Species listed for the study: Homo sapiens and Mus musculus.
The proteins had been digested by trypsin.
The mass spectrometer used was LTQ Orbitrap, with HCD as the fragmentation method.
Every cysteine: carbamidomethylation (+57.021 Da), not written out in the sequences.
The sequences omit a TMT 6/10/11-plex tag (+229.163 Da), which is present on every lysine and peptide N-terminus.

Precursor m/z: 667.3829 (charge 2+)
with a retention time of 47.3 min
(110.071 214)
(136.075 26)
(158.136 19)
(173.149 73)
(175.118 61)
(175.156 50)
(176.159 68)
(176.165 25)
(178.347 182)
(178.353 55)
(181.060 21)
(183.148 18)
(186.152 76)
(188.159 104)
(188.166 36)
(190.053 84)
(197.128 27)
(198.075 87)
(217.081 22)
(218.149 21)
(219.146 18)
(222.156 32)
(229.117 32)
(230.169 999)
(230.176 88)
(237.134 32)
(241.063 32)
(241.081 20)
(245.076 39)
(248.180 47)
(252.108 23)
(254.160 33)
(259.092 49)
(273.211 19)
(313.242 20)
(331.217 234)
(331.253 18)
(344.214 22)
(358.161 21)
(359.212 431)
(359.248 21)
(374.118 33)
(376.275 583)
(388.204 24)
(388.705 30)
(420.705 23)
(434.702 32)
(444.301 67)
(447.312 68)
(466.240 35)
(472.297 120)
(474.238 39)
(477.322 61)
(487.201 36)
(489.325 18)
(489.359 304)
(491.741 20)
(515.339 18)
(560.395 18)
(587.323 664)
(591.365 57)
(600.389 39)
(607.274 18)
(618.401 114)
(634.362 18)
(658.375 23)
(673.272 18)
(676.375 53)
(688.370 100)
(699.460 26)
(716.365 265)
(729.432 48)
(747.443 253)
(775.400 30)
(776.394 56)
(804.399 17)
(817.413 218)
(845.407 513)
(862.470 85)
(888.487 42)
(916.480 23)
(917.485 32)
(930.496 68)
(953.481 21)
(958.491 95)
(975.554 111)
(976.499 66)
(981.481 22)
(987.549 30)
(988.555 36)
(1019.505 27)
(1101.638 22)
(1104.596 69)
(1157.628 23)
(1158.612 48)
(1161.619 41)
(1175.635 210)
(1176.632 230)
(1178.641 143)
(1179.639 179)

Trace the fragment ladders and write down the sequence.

The precursor has m/z 667.3829 and charge 2+, which gives a neutral mass of 1332.751 Da.

The y ladder begins at 19.018 (water plus a proton) and is read from the C-terminus:
y1 376.275: +357.257 = K(+229.16)
y2 489.359: +113.084 = L/I
y3 618.401: +129.042 = E
y4 747.443: +129.042 = E
y5 862.470: +115.027 = D
y6 975.554: +113.084 = L/I
Mass difference, last y ion to MH+: 358.20 = E with the terminal +229.16

b-ion ladder, read starting at the N-terminus, from a single proton (1.007):
b1 359.212: +358.205 = E with the terminal +229.16
b2 472.297: +113.085 = L/I
b3 587.323: +115.026 = D
b4 716.365: +129.042 = E
b5 845.407: +129.042 = E
b6 958.491: +113.084 = L/I
Spacing between the final b ion and MH+ minus water: 357.26 = K(+229.16)

The matching peptide is ELDEEIK; 1332.754 Da is its calculated mass. Telling L from I takes more than these masses.

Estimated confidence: good
Alternative assignments: EIDEELK - speculative
Marked peaks under the best match: cleaved tag (230.169), b3 (587.323), y1 (376.275), b5 (845.407), b1 (359.212), y2 (489.359), b4 (716.365), y4 (747.443), a1 (331.217), a5 (817.413), b2 (472.297), y3 (618.401), y6 (975.554), a4 (688.370), b6 (958.491), y5 (862.470), a6 (930.496), a2 (444.301), internal EE (259.092), y4-H2O (729.432), internal DE (245.076), y3-H2O (600.389), internal LDEE (487.201), internal DEE (374.118), internal LD (229.117), precursor-H2O 2+ (658.375), internal DE-CO (217.081), internal LDE (358.161), y1-NH3 (359.248), internal EE-H2O (241.081)